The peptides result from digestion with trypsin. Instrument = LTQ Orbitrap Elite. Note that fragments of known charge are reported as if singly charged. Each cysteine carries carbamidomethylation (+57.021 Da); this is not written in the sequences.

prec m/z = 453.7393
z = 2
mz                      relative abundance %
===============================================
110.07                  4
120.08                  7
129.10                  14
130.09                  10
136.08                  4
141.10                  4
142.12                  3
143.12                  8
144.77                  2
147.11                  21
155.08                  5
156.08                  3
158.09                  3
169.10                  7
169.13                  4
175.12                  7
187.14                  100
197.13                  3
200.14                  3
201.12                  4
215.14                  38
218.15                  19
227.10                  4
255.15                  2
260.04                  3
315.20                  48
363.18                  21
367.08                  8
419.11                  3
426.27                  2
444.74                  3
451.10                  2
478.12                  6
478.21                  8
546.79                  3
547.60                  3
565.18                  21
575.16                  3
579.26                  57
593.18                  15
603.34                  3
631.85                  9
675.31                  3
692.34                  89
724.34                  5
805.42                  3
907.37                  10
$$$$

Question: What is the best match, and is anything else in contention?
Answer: TLITDGMR [0.99]

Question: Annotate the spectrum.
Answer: 187.14 a2, 692.34 y6, 579.26 y5, 215.14 b2, 363.18 y3, 478.21 y4, 175.12 y1, 805.42 y7, 197.13 b2-H2O, 158.09 y1-NH3, 675.31 y6-NH3, 444.74 p-H2O^2

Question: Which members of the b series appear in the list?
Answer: b2.